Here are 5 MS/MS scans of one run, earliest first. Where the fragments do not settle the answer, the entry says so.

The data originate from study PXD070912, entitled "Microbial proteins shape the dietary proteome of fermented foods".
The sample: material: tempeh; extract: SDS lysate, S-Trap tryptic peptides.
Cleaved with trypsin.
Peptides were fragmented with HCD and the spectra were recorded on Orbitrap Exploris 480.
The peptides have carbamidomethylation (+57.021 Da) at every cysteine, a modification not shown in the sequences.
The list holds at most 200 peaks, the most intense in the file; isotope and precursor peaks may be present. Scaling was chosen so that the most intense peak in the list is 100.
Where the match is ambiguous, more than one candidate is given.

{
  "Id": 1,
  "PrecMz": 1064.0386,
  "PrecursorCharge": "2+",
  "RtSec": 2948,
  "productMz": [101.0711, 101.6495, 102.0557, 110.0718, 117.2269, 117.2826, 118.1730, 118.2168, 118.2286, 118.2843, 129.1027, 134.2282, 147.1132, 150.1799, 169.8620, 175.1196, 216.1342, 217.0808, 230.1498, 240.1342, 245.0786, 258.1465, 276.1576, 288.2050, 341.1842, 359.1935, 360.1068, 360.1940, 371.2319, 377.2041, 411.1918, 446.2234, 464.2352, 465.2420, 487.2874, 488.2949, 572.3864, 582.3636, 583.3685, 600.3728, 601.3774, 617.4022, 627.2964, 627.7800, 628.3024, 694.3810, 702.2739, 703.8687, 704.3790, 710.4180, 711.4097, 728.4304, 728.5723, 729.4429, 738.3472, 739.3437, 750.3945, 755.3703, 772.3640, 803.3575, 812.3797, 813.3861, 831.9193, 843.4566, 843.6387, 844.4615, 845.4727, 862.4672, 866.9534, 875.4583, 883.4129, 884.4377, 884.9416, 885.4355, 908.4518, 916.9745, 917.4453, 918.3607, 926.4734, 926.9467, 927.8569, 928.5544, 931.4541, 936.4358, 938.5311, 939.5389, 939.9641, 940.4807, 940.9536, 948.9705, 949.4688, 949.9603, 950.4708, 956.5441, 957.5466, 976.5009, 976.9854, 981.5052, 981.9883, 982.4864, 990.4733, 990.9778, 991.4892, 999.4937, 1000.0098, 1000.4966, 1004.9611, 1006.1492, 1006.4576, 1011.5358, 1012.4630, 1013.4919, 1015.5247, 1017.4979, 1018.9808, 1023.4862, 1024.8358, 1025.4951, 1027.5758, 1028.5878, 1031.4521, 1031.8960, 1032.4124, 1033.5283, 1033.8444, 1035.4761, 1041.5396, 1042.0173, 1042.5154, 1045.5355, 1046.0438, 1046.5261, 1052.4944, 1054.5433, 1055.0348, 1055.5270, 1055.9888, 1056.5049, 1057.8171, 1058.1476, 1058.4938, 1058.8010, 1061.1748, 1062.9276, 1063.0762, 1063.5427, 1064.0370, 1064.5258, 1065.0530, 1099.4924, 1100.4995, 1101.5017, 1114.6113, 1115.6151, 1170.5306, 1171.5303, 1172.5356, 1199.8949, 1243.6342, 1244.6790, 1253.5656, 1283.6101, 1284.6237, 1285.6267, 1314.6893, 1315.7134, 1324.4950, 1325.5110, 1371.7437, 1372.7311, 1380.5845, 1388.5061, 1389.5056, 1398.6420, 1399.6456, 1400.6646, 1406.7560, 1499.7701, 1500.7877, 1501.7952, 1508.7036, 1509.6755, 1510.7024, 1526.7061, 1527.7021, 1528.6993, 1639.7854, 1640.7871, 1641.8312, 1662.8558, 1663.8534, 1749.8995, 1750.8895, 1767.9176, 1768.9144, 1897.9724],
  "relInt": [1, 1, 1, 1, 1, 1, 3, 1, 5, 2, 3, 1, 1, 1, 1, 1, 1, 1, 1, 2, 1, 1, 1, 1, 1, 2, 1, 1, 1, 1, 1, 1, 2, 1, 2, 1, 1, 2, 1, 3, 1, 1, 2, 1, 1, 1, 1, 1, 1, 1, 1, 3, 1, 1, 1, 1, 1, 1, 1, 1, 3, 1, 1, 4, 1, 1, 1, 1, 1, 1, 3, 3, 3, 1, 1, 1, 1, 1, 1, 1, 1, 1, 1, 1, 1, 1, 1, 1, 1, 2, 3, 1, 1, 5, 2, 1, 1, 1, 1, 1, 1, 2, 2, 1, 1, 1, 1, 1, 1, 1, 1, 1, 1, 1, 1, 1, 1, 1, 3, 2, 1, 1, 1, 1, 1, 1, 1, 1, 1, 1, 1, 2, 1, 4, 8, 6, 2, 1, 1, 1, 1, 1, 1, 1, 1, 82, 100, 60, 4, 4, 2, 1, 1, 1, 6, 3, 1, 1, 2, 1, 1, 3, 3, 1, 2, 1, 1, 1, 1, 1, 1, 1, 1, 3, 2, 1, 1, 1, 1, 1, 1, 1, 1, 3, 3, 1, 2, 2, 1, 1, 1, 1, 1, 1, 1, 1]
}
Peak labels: 147.1132 [y1]; 276.1576 [y2]; 377.2041 [y3]; 464.2352 [y4]; 627.2964 [y5]; 812.3797 [y7]; 883.4129 [y8]; 1012.4630 [y9]; 1099.4924 [y10]; 1170.5306 [y11]; 1283.6101 [y12]; 1398.6420 [y13]; 1526.7061 [y14]; 1639.7854 [y15]; 884.4377 [y16 2+]; 948.9705 [y17 2+]; 230.1498 [b2]; 359.1935 [b3]; 487.2874 [b4]; 600.3728 [b5]; 728.4304 [b6]; 843.4566 [b7]; 956.5441 [b8]; 1027.5758 [b9]; 1114.6113 [b10]; 1314.6893 [b12]; 1499.7701 [b14]; 750.3945 [b14 2+]; 1662.8558 [b15]; 831.9193 [b15 2+]; 990.4733 [b18 2+]; 129.1027 [y1-H2O]; 258.1465 [y2-H2O]; 446.2234 [y4-H2O]; 1508.7036 [y14-H2O]; 1509.6755 [y14-NH3]; 939.9641 [y17-H2O 2+]; 341.1842 [b3-H2O]; 582.3636 [b5-H2O]; 710.4180 [b6-H2O]; 711.4097 [b6-NH3]; 938.5311 [b8-H2O]; 917.4453 [b17-NH3 2+]; 1054.5433 [prec-H2O 2+]; 1055.0348 [prec-NH3 2+]; 1063.5427 [prec 2+]; 217.0808 [internal-SE]; 371.2319 [internal-EKL]; 101.0711 [imm Q]; 102.0557 [imm E]; 360.1940 [b3 iso1]; 465.2420 [y4 iso1]; 488.2949 [b4 iso1]; 583.3685 [b5-H2O iso1]; 601.3774 [b5 iso1]; 628.3024 [y5 iso1]; 813.3861 [y7 iso1]; 844.4615 [b7 iso1]; 884.9416 [y16 2+ iso1]; 885.4355 [y16 2+ iso2]; 939.5389 [b8-H2O iso1]; 949.4688 [y17 2+ iso1]; 957.5466 [b8 iso1]; 990.9778 [b18 2+ iso1]; 1028.5878 [b9 iso1]; 1064.0370 [prec 2+ iso1]; 1100.4995 [y10 iso1]; 1101.5017 [y10 iso2]; 1115.6151 [b10 iso1]; 1171.5303 [y11 iso1]; 1172.5356 [y11 iso2]; 1284.6237 [y12 iso1]; 1285.6267 [y12 iso2]; 1399.6456 [y13 iso1]; 1527.7021 [y14 iso1]; 1528.6993 [y14 iso2]; 1640.7871 [y15 iso1]; 1663.8534 [b15 iso1]
Candidate peptides:
1) TKEKLQDIASEAGQYSTEK isolated at M+1 99%
Mods: none
Formula: C90H148N24O35
Share of listed intensity explained: 69%
Precursor neutral mass: 2126.063 Da (M+1 peak)

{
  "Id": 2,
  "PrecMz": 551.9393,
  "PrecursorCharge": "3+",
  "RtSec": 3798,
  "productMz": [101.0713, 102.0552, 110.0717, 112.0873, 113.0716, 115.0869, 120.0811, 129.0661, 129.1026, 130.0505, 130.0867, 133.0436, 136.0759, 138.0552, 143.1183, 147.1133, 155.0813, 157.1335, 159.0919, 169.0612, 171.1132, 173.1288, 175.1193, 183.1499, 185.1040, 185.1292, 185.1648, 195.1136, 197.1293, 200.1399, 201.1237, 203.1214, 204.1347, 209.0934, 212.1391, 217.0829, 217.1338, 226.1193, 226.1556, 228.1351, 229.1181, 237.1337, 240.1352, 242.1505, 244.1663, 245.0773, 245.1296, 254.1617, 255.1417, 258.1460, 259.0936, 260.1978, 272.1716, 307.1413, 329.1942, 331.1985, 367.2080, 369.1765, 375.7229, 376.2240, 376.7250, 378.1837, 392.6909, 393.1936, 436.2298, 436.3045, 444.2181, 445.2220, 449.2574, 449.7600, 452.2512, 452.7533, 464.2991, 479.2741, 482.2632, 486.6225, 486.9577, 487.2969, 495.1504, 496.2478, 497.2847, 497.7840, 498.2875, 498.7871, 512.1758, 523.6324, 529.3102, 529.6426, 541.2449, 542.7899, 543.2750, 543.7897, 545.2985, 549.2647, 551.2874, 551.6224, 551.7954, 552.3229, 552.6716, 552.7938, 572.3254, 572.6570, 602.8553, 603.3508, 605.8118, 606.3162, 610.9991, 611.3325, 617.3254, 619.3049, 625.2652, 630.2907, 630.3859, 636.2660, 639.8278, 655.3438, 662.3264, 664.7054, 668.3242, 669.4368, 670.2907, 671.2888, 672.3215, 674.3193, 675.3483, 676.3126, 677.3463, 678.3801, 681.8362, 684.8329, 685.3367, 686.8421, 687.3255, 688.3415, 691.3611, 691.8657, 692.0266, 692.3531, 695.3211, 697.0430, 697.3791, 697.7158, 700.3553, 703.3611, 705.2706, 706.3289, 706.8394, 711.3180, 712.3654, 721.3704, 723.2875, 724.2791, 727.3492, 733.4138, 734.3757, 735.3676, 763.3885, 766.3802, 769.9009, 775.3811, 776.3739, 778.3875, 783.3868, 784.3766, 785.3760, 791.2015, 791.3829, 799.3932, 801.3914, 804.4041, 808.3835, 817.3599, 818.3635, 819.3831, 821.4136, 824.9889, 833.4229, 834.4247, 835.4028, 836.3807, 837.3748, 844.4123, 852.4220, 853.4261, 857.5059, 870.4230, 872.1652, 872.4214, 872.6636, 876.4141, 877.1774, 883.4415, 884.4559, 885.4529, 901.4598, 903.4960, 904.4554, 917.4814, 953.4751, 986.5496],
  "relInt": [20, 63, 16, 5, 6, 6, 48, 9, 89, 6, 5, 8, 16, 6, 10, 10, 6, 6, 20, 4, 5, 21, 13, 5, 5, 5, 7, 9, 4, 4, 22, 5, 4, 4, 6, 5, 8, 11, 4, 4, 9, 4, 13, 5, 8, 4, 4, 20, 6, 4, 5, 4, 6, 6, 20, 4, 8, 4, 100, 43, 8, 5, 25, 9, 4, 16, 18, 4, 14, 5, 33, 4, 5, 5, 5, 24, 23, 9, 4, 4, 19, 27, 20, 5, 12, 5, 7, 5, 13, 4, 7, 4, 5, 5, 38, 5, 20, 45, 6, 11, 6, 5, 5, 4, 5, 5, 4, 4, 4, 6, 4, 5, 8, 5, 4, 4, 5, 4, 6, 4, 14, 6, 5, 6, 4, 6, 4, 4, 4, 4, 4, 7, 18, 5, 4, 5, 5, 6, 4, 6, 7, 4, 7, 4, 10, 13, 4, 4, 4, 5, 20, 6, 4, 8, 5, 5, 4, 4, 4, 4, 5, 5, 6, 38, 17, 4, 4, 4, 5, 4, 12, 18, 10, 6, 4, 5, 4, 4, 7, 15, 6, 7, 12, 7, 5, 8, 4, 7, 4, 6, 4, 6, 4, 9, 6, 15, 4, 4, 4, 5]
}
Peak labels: 175.1193 [y1]; 272.1716 [y2]; 329.1942 [y3]; 444.2181 [y4]; 630.2907 [y5]; 687.3255 [y6]; 784.3766 [y7]; 392.6909 [y7 2+]; 883.4415 [y8]; 677.3463 [y12 2+]; 734.3757 [y13 2+]; 870.4230 [b8]; 254.1617 [y2-H2O]; 255.1417 [y2-NH3]; 307.1413 [y5-NH3 2+]; 670.2907 [y6-NH3]; 169.0612 [b2-H2O]; 512.1758 [b5-H2O]; 625.2652 [b6-H2O]; 852.4220 [b8-H2O]; 102.0552 [a1]; 112.0873 [imm R-NH3]; 159.0919 [imm W]; 393.1936 [y7 2+ iso1]; 445.2220 [y4 iso1]; 671.2888 [y6-NH3 iso1]; 785.3760 [y7 iso1]; 853.4261 [b8-H2O iso1]
Candidate peptides:
1) EGNNDLKVPGWN[+0.9840]GPR 99%
Mods: deamidation on N12
Formula: C71H108N22O24
Error: +3.3 ppm
Share of listed intensity explained: 20%
Precursor neutral mass: 1652.796 Da

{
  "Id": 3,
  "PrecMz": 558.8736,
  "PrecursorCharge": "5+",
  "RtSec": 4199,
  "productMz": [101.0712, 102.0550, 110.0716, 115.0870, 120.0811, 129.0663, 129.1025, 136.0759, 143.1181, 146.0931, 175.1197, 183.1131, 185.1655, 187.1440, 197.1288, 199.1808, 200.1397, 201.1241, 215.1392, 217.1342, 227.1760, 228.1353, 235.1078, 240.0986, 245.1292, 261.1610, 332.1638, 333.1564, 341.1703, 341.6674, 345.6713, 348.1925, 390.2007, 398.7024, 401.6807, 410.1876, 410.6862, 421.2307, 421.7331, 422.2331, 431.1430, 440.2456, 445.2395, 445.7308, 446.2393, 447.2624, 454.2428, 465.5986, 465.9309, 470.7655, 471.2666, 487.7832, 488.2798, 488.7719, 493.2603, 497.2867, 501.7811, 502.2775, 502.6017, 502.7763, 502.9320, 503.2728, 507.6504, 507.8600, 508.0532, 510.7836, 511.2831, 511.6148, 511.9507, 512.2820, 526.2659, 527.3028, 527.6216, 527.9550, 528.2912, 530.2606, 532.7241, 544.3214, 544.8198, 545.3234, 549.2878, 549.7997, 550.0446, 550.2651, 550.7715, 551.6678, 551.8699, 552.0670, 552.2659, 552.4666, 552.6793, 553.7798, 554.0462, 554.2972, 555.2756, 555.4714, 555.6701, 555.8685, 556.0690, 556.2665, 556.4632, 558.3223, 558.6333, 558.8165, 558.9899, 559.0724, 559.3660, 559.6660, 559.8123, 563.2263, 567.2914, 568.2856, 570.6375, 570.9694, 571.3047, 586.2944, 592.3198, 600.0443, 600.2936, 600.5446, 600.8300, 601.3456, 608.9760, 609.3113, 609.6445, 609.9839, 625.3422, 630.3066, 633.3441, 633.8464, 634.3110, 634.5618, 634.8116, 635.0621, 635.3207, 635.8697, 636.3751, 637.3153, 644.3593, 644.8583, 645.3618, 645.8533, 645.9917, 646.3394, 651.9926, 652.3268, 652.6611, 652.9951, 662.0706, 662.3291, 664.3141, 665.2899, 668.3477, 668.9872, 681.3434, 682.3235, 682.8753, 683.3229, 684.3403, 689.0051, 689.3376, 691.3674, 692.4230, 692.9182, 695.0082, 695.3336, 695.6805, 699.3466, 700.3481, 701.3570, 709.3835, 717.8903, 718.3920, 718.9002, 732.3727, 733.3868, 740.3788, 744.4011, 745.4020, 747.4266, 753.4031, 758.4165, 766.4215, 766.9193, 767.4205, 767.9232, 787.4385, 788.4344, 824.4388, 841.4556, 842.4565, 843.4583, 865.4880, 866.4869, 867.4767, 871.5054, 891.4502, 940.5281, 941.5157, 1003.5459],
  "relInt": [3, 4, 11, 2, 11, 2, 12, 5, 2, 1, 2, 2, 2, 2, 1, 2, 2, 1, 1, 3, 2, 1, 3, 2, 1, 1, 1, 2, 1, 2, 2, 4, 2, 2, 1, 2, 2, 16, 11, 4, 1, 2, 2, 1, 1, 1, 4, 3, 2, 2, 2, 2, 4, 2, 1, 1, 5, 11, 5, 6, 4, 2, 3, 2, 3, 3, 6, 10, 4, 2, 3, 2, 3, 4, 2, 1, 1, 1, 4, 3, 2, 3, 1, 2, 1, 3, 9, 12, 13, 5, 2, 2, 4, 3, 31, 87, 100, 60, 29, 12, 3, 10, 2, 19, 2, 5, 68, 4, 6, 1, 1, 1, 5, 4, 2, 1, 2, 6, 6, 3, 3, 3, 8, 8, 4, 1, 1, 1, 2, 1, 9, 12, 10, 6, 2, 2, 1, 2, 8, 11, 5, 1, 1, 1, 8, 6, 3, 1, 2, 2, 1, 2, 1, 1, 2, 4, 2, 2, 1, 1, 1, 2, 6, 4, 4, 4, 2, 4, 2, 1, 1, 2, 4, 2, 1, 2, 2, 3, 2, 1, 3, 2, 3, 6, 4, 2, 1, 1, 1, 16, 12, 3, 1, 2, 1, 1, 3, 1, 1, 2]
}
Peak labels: none made
Candidate peptides: no peptide assigned
Precursor neutral mass: 2789.332 Da

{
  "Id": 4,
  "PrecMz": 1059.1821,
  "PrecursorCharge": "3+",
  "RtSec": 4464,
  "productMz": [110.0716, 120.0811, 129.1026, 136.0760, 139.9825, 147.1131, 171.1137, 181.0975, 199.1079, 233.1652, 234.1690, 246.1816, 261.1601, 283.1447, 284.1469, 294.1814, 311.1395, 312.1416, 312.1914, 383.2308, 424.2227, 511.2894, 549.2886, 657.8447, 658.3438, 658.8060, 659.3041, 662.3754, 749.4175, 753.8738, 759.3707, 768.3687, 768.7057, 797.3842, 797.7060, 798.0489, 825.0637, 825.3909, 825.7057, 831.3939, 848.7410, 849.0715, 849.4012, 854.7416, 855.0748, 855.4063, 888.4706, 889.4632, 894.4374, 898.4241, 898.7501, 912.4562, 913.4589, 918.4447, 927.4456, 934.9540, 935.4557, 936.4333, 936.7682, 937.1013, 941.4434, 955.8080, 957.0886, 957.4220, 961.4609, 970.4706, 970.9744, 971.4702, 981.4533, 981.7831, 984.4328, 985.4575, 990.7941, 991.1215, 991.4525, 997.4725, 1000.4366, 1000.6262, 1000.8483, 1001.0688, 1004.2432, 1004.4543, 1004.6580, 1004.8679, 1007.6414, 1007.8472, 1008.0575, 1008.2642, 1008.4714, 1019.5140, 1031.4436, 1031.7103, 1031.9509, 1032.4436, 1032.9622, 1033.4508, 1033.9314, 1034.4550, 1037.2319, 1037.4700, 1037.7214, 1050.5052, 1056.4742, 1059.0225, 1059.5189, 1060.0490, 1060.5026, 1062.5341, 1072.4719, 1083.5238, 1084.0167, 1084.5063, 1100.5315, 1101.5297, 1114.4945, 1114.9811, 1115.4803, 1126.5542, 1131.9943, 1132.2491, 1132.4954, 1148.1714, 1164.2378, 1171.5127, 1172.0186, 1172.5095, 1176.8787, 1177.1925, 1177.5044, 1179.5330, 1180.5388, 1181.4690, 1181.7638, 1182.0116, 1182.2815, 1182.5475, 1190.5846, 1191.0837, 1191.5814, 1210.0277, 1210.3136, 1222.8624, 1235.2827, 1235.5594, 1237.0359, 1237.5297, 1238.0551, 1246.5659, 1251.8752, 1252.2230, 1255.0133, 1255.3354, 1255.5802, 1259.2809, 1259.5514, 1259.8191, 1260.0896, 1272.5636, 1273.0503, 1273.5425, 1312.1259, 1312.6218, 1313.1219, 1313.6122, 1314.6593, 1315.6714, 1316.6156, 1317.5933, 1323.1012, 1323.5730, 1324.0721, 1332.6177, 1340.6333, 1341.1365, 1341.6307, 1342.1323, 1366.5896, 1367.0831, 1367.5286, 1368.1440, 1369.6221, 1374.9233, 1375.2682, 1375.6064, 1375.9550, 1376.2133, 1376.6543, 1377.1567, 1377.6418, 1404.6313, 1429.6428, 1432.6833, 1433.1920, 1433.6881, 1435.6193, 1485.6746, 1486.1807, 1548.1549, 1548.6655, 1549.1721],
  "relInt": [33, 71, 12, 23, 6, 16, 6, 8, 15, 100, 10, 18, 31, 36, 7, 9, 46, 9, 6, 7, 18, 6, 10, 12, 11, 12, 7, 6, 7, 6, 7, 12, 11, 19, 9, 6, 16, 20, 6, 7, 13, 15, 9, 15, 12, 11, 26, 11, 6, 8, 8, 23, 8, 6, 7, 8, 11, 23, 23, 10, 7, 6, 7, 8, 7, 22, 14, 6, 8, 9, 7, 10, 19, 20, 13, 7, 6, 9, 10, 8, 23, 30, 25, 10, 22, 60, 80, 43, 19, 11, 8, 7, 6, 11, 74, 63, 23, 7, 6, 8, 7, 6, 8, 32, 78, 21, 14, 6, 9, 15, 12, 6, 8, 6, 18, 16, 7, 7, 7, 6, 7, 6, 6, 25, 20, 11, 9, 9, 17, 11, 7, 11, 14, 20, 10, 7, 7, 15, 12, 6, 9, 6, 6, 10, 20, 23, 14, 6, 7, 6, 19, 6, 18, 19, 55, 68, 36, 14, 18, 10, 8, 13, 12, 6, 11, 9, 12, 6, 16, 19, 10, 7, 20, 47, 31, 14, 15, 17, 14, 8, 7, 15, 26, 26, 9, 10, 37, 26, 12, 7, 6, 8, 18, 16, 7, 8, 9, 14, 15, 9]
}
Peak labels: 147.1131 [y1]; 961.4609 [y9]; 1314.6593 [y12]; 657.8447 [y12 2+]; 1190.5846 [y20 2+]; 1312.1259 [y22 2+]; 1340.6333 [y23 2+]; 1432.6833 [y25 2+]; 311.1395 [b2]; 424.2227 [b3]; 129.1026 [y1-H2O]; 1255.5802 [b21-NH3 2+]; 283.1447 [a2]; 120.0811 [imm F]; 136.0760 [imm Y]; 284.1469 [a2 iso1]; 312.1416 [b2 iso1]; 658.3438 [y12 2+ iso1]; 1191.0837 [y20 2+ iso1]; 1191.5814 [y20 2+ iso2]; 1312.6218 [y22 2+ iso1]; 1313.1219 [y22 2+ iso2]; 1313.6122 [y22 2+ iso3]; 1315.6714 [y12 iso1]; 1341.1365 [y23 2+ iso1]; 1341.6307 [y23 2+ iso2]; 1342.1323 [y23 2+ iso3]; 1433.1920 [y25 2+ iso1]; 1433.6881 [y25 2+ iso2]
Candidate peptides:
1) FYLAGNQ[+0.9840]EQEFLQYQPQKQQGGTQSQK isolated at M+1 15%
2) FYLAGNQEQ[+0.9840]EFLQYQPQKQQGGTQSQK isolated at M+1 10%
Precursor neutral mass: 3174.524 Da (M+1 peak)

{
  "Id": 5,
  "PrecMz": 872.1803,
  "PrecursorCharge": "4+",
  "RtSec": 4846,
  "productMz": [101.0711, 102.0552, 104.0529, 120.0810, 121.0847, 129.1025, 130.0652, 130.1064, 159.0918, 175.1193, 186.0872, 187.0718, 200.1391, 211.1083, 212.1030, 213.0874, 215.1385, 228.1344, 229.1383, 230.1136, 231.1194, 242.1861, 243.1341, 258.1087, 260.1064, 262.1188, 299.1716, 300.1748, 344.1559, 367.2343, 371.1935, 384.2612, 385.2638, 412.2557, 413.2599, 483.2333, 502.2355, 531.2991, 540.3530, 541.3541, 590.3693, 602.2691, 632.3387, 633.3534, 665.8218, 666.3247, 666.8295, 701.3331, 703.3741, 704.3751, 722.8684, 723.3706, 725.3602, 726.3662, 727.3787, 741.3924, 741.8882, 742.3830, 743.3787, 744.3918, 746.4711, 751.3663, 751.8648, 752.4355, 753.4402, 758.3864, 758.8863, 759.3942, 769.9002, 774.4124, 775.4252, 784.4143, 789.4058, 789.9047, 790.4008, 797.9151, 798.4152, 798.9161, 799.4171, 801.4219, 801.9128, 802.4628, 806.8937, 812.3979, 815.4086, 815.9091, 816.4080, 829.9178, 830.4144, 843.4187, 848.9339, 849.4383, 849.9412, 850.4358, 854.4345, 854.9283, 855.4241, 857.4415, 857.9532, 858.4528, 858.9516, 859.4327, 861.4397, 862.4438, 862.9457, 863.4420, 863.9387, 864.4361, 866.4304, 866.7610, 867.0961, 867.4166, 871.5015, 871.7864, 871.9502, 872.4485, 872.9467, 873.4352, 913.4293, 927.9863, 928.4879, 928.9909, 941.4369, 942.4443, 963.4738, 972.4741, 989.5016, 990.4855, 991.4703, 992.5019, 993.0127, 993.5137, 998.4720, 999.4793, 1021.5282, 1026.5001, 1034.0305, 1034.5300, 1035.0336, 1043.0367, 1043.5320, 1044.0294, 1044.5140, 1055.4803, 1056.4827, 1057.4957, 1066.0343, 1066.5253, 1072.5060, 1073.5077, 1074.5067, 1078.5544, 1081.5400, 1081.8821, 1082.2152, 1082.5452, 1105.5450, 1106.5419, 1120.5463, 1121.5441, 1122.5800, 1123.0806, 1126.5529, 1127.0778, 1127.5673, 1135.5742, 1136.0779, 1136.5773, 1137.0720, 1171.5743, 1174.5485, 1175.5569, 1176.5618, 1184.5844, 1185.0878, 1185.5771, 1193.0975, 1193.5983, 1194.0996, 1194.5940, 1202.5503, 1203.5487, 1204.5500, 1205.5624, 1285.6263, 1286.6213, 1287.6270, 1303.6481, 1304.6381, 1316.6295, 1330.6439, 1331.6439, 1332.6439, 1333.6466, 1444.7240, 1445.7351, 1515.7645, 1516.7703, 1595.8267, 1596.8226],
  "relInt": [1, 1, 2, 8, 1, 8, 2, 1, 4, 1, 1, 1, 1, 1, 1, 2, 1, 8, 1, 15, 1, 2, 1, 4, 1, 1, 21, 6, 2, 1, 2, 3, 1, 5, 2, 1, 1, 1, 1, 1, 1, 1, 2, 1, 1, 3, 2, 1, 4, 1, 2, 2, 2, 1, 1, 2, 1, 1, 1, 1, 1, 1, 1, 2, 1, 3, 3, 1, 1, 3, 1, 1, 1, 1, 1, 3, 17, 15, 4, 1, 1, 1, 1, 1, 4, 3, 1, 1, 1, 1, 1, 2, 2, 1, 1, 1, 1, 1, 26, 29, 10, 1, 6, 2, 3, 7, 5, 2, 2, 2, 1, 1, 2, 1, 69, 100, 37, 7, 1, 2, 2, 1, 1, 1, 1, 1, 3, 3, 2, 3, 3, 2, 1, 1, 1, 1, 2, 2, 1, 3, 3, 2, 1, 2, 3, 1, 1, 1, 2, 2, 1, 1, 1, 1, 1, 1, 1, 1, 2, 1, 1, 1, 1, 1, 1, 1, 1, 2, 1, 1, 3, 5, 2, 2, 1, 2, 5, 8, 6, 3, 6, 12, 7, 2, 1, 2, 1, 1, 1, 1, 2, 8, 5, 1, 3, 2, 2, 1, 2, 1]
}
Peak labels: 175.1193 [y1]; 632.3387 [y5]; 703.3741 [y6]; 774.4124 [y7]; 861.4397 [y8]; 989.5016 [y9]; 843.4187 [y33 4+]; 187.0718 [b2]; 258.1087 [b3]; 371.1935 [b4]; 502.2355 [b5]; 701.3331 [b7]; 972.4741 [y9-NH3]; 230.1136 [a3]; 101.0711 [imm Q]; 102.0552 [imm E]; 104.0529 [imm M]; 231.1194 [a3 iso1]; 704.3751 [y6 iso1]; 862.4438 [y8 iso1]
Candidate peptides:
1) DAALMQAT[-18.0106]ENQALGQTQKGGPASVM[+15.9949]QSAATENLR 15%
2) DAALMQATENQALGQTQKGGPAS[-18.0106]VM[+15.9949]QSAATENLR 5%
3) DAALMQATENQALGQT[-18.0106]QKGGPASVM[+15.9949]QSAATENLR 5%
4) DAALMQATE[-18.0106]NQALGQTQKGGPASVM[+15.9949]QSAATENLR 5%
These differ only in where the modification sits.
Precursor neutral mass: 3484.692 Da